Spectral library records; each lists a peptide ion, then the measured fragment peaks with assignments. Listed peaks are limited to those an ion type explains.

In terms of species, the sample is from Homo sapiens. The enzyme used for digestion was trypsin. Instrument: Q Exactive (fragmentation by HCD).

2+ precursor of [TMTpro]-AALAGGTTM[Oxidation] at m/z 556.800
166.053 / 100 [y1]
560.372 / 90 [b3]
447.288 / 86 [b2]
267.100 / 49 [y2]
376.251 / 49 [b1]
631.409 / 44 [b4]
745.452 / 25 [b6]
688.430 / 24 [b5]
203.102 / 22 [y2-CH4SO]
305.214 / 21 [whole tag]
249.090 / 17 [y2-H2O]
532.377 / 14 [a3]
159.076 / 13 [GT internal]
348.256 / 12 [a1]
419.293 / 8 [a2]
141.066 / 8 [GT-H2O internal]
Posterior probability: 0.99

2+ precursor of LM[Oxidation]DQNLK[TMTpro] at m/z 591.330
451.320 / 100 [y1]
564.404 / 31 [y2]
678.447 / 24 [y3]
305.214 / 19 [whole tag]
197.128 / 18 [b2-CH4SO]
261.127 / 18 [b2]
376.154 / 11 [b3]
921.531 / 10 [y5]
789.478 / 10 [y4-NH3]
101.071 / 9 [imm Q]
312.155 / 9 [b3-CH4SO]
391.129 / 7 [M[Oxidation]DQ internal]
661.418 / 6 [y3-NH3]
358.135 / 6 [DQN internal]
806.504 / 6 [y4]
Posterior probability: 0.99

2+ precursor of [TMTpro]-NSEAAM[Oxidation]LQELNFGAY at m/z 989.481
777.406 / 100 [b5]
924.441 / 77 [b6]
706.369 / 62 [b4]
635.332 / 41 [b3]
860.443 / 32 [b6-CH4SO]
262.119 / 26 [NF internal]
1037.526 / 24 [b7]
120.081 / 24 [imm F]
205.097 / 21 [FG internal]
182.081 / 20 [y1]
258.109 / 20 [QE internal]
242.150 / 17 [LQ internal]
419.257 / 16 [b1]
371.192 / 16 [LQE internal]
234.124 / 16 [NF-CO internal]
973.527 / 14 [b7-CH4SO]
319.140 / 14 [NFG internal]
276.134 / 11 [FGA internal]
136.076 / 10 [imm Y]
506.290 / 10 [b2]
1101.586 / 9 [b8-CH4SO]
228.134 / 9 [LN internal]
305.214 / 9 [whole tag]
253.118 / 9 [y2]
101.071 / 9 [imm Q]
1165.586 / 8 [b8]
678.374 / 8 [a4]
1294.626 / 7 [b9]
759.396 / 7 [b5-H2O]
749.411 / 7 [a5]
Posterior probability: 0.99

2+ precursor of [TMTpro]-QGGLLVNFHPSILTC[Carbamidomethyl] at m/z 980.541
110.072 / 100 [imm H]
660.400 / 67 [b4]
773.484 / 66 [b5]
986.596 / 57 [b7]
1133.662 / 40 [b8]
872.553 / 39 [b6]
298.176 / 35 [PSI internal]
120.081 / 30 [imm F]
433.273 / 28 [b1]
280.165 / 23 [PSI-H2O internal]
547.316 / 18 [b3]
179.049 / 17 [y1]
280.096 / 15 [y2]
1105.668 / 15 [a8]
305.214 / 14 [whole tag]
632.402 / 13 [a4]
383.266 / 12 [GLLV internal]
727.906 / 12 [b11++]
690.347 / 12 [y6]
411.261 / 12 [PSIL internal]
718.901 / 10 [b11-H2O++]
635.865 / 10 [b9++]
Posterior probability: 0.90

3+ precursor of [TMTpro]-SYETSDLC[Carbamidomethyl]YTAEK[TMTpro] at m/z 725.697
987.458 / 100 [b6]
136.076 / 73 [imm Y]
684.352 / 60 [b3]
451.319 / 54 [y1]
580.362 / 49 [y2]
651.399 / 37 [y3]
555.309 / 27 [b2]
752.446 / 26 [y4]
392.246 / 23 [b1]
1100.543 / 18 [b7]
785.399 / 17 [b4]
305.214 / 13 [whole tag]
562.352 / 10 [y2-H2O]
872.432 / 9 [b5]
915.513 / 9 [y5]
102.055 / 9 [imm E]
145.097 / 8 [TA-CO internal]
969.448 / 8 [b6-H2O]
173.092 / 7 [TA internal]
247.107 / 7 [YT-H2O internal]
767.388 / 7 [b4-H2O]
656.357 / 7 [a3]
265.118 / 5 [YT internal]
527.314 / 5 [a2]
Posterior probability: 0.99

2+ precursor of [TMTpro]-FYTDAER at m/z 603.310
175.119 / 100 [y1]
375.198 / 100 [y3]
305.214 / 31 [whole tag]
831.420 / 27 [b4]
136.076 / 24 [imm Y]
452.283 / 21 [b1]
120.081 / 19 [imm F]
158.092 / 15 [y1-NH3]
112.087 / 15 [imm R-NH3]
102.055 / 10 [imm E]
615.347 / 8 [b2]
Posterior probability: 0.90